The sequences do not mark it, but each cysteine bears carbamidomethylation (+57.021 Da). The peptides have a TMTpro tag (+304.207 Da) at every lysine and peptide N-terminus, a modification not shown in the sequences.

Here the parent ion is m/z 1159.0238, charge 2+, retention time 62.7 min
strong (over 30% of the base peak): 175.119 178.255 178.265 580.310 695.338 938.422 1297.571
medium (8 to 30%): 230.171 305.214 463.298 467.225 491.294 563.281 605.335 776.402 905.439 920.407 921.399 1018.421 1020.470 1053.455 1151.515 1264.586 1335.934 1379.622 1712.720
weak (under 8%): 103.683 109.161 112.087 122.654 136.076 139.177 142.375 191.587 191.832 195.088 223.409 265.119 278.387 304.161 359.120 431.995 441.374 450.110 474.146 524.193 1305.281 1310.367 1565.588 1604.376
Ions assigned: 580.31 [y4] | 938.42 [y7] | 695.34 [y5] | 175.12 [y1] | 1297.57 [y10] | 1020.47 [b6] | 463.30 [a1] | 491.29 [b1] | 305.21 [cleaved tag] | 1151.52 [b7] | 1264.59 [b8] | 605.34 [b2] | 921.40 [y7-NH3] | 1053.46 [y8] | 1379.62 [b9] | 776.40 [b4] | 920.41 [y7-H2O] | 467.23 [y3] | 563.28 [y4-NH3] | 905.44 [b5] | 1712.72 [y14] | 304.16 [y2] | 359.12 [int. NED] | 474.15 [int. DQDD] | 136.08 [immonium Y] | 112.09 [immonium R-NH3]
Possible peptides:
1. WNGNEDMIDQDDLYER (very high, 99%)
PTMs: only the fixed ones; Calculated mass: 2316.0289 Da; Precursor error: +1.8 ppm; Intensity explained: 71%; Cleavages seen: 13 of 15; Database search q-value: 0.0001; Protein: Prenylcysteine oxidase 1 (Pcyox1, Q9CQF9); Position in protein: 485-500; Protein's organism: Mus musculus

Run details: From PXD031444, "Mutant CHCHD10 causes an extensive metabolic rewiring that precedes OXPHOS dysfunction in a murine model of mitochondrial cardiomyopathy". In terms of species, the sample is from Mus musculus. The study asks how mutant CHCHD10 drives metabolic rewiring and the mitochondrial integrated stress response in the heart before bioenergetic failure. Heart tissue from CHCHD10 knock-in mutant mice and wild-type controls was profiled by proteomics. Conditions of this sample: material: heart. The proteins had been digested by trypsin. Fragment spectra were generated by HCD and measured on Orbitrap Fusion Lumos.